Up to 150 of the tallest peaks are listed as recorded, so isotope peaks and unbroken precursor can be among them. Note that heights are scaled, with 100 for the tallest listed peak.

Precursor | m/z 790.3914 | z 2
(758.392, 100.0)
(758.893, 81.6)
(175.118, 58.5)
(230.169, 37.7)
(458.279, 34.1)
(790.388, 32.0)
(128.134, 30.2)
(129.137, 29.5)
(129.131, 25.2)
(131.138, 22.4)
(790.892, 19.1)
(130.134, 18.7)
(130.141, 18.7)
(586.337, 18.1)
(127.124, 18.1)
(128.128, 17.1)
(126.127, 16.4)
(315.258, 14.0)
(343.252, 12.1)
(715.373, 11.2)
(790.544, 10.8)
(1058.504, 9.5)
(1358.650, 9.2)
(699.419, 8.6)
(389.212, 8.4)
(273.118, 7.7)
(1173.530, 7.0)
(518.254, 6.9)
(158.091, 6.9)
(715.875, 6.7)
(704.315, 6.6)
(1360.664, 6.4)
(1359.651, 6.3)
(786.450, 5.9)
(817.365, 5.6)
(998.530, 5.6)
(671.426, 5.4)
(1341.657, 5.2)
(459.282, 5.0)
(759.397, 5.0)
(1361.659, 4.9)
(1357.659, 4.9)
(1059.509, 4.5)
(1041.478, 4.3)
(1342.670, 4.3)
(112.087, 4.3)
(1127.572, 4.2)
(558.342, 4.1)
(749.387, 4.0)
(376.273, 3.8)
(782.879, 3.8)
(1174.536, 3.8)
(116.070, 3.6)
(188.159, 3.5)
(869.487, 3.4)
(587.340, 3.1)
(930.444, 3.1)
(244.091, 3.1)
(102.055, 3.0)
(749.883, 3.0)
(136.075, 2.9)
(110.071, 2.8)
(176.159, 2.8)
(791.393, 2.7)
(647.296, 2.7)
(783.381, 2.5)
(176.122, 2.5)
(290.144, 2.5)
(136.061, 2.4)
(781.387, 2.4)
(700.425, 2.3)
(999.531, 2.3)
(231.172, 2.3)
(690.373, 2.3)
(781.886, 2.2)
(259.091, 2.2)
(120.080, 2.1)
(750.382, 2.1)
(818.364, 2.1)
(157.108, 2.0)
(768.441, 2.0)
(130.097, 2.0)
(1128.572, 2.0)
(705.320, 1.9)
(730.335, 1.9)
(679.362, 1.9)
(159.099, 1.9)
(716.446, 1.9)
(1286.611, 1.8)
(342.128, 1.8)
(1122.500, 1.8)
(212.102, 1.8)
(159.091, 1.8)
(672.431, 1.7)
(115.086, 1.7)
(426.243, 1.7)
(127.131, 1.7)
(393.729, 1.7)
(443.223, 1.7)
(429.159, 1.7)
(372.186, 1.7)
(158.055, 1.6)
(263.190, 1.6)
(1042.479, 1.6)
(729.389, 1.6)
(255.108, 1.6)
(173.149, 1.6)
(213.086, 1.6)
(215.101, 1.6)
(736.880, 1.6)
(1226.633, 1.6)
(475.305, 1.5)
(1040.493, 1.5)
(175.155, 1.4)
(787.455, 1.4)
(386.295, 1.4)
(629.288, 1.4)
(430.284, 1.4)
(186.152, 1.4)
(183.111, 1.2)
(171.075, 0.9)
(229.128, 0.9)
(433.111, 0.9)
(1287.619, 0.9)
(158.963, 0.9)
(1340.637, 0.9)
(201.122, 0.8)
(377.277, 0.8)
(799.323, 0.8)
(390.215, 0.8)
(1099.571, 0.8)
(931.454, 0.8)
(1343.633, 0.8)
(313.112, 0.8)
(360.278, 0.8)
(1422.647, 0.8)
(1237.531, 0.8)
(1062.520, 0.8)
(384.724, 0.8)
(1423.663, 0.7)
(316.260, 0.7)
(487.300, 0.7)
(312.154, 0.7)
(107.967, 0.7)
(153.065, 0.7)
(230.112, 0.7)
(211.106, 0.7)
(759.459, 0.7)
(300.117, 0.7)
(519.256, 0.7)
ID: [TMT6plex]-IDQISM[Oxidation]EEVDR, probability 99%
Molecular formula: C62[13C]4H111N16[15N]O25S | Error: -5.0 ppm | Explained intensity: 81% | Cleavages seen: 10 of 10 | Taxon: Mus musculus
Interpreted peaks: 102.06 [immonium E], 112.09 [immonium R-NH3], 126.13 [tag reporter], 127.12 [tag reporter], 127.13 [tag reporter], 128.13 [tag reporter], 128.13 [tag reporter], 129.13 [tag reporter], 129.14 [tag reporter], 130.13 [tag reporter], 130.14 [tag reporter], 131.14 [tag reporter], 157.11 [y1-H2O], 158.09 [y1-NH3], 175.12 [y1], 176.12 [y1 M+1], 230.17 [tag ion], 231.17 [tag ion M+1], 273.12 [y2-NH3], 290.14 [y2], 315.26 [a1], 316.26 [a1 M+1], 343.25 [b1], 372.19 [y3-NH3], 389.21 [y3], 390.22 [y3 M+1], 430.28 [a2], 458.28 [b2], 459.28 [b2 M+1], 518.25 [y4], 519.26 [y4 M+1], 558.34 [a3], 586.34 [b3], 587.34 [b3 M+1], 629.29 [y5-H2O], 647.30 [y5], 671.43 [a4], 672.43 [a4 M+1], 699.42 [b4], 700.43 [b4 M+1], 730.34 [y6-CH4SO], 758.39 [p-CH4SO++], 758.89 [p-CH4SO++ M+1], 759.40 [p-CH4SO++ M+2], 768.44 [b5-H2O], 781.39 [p-H2O++], 781.89 [p-H2O++ M+1], 786.45 [b5], 787.46 [b5 M+1], 790.39 [p++], 790.89 [p++ M+1], 791.39 [p++ M+2], 817.37 [y7-CH4SO], 818.36 [y7-CH4SO M+1], 869.49 [b6-CH4SO], 930.44 [y8-CH4SO], 931.45 [y8-CH4SO M+1], 998.53 [b7-CH4SO], 999.53 [b7-CH4SO M+1], 1058.50 [y9-CH4SO], 1059.51 [y9-CH4SO M+1], 1062.52 [b7], 1122.50 [y9], 1127.57 [b8-CH4SO], 1128.57 [b8-CH4SO M+1], 1173.53 [y10-CH4SO], 1174.54 [y10-CH4SO M+1], 1226.63 [b9-CH4SO], 1237.53 [y10], 1341.66 [b10-CH4SO], 1342.67 [b10-CH4SO M+1]

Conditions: The sample comes from Mus musculus. Conditions of this sample: material: CD4+ T cell blasts; extract: streptavidin affinity purification; mixed: p110δ-AviTag vs control pull-down, unstimulated vs TCR-stimulated. Protein cleavage by trypsin. Fragment spectra were generated by HCD and measured on Q Exactive Plus.